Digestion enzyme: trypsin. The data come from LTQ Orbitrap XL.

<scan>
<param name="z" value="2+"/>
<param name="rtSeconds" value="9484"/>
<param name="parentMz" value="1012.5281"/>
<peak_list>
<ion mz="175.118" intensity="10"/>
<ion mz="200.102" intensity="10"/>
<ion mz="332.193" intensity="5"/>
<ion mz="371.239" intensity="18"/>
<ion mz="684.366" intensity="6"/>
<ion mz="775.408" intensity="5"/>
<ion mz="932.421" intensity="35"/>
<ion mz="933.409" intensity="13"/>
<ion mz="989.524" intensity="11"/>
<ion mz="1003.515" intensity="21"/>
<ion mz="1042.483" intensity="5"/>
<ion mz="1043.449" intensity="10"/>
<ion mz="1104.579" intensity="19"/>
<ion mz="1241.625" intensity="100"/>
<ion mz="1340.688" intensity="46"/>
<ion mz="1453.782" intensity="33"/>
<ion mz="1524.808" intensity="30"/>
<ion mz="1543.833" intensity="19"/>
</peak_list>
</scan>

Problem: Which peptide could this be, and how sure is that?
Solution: AQQTAALVHDTLGFAEPVR
Probability: 0.99

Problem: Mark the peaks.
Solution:
m/z 175.118: y1
m/z 371.239: y3
m/z 775.408: y7
m/z 1104.579: y10
m/z 1241.625: y11
m/z 1340.688: y12
m/z 1453.782: y13
m/z 200.102: b2
m/z 684.366: b7
m/z 1003.515: precursor-H2O^2

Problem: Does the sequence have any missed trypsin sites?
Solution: None present.

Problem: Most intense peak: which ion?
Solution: m/z 1241.625, ion y11, the last 11 residues (HDTLGFAEPVR), charge 1+.

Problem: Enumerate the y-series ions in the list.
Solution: y1, y3, y7, y10, y11, y12 and y13.

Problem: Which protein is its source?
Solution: Phosphohistidine phosphatase SixA (sixA, Q88FD1), residues 54 to 72.